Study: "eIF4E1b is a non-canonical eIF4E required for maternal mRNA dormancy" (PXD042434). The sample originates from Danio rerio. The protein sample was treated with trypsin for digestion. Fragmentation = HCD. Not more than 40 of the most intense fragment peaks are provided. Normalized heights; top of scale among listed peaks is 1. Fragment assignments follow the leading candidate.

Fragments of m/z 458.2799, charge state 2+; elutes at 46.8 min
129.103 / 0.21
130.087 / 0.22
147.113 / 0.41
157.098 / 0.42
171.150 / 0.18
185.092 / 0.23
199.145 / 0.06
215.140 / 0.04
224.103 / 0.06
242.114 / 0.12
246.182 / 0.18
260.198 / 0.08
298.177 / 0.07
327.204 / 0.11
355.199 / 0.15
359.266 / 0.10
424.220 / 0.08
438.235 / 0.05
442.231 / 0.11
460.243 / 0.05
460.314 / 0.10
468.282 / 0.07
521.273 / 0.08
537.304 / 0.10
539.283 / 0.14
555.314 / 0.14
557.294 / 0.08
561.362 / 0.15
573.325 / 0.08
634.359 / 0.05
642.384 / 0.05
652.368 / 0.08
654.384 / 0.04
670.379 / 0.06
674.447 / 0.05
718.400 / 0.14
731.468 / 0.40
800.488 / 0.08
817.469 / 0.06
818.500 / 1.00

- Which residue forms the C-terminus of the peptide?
  It is lysine (K).

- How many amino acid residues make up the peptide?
  The peptide is 9 residues long.

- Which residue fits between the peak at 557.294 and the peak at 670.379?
  The distance between the peaks is 113.085, which fits the residue mass of leucine or isoleucine (L/I), 113.084.

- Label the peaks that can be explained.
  [(129.103, "y1-H2O"), (130.087, "y1-NH3"), (147.113, "y1"), (157.098, "a2"), (185.092, "b2"), (215.140, "int LT"), (224.103, "b3-H2O"), (242.114, "b3"), (246.182, "y2"), (327.204, "a4"), (355.199, "b4"), (359.266, "y3"), (438.235, "b5-H2O"), (460.314, "y4"), (539.283, "b6-H2O"), (557.294, "b6"), (561.362, "y5"), (642.384, "a7"), (652.368, "b7-H2O"), (670.379, "b7"), (674.447, "y6"), (731.468, "y7"), (800.488, "y8-H2O"), (818.500, "y8")]

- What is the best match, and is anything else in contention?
  PSGLTTLVK
P(correct): 99%

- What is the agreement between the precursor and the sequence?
  Taking 458.2791 as the calculated m/z, the error equals +1.7 ppm.